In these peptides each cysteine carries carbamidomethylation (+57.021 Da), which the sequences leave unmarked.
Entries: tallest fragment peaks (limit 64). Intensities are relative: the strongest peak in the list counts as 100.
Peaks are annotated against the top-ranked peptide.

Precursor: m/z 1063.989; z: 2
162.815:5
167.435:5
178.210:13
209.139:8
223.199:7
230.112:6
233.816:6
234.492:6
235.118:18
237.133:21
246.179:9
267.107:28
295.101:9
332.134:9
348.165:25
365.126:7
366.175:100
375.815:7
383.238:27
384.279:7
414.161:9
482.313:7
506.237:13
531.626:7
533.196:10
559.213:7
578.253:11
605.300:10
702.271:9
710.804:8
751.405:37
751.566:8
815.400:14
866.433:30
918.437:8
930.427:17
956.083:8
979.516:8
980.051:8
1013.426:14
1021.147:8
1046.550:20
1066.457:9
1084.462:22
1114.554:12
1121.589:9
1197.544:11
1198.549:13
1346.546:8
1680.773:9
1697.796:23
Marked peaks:
m/z 246.179: y2
m/z 383.238: y3
m/z 815.400: y7
m/z 930.427: y8
m/z 1114.554: y10
m/z 366.175: b3
m/z 578.253: b5
m/z 1013.426: b9
m/z 1084.462: b10
m/z 1197.544: b11
m/z 751.405: y7-CH4SO
m/z 866.433: y8-CH4SO
m/z 979.516: y9-CH4SO
m/z 1121.589: y11-CH4SO
m/z 1697.796: y16-CH4SO
m/z 348.165: b3-H2O
m/z 1066.457: b10-H2O
m/z 414.161: int(PDNS)
m/z 1198.549: b11 iso1
Likeliest peptide: VEHPDNSYAALDGM[Oxidation]VEHVK
Probability correct: 0.90
Runners-up: n/a
Formula: C91H139N25O32S; Calculated monoisotopic mass: 2125.9739 Da; Bonds covered: 8 of 18; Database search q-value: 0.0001; Protein: Serine--tRNA ligase (Fjoh_0847, A5FLP7); Organism: Flavobacterium johnsoniae; Observed mass: 2125.963 Da

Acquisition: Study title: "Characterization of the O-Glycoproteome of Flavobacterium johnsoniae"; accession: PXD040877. Material from Flavobacterium johnsoniae UW101 was analysed. Proteins were cut into peptides with trypsin. The mass spectrometer was Orbitrap Fusion Lumos.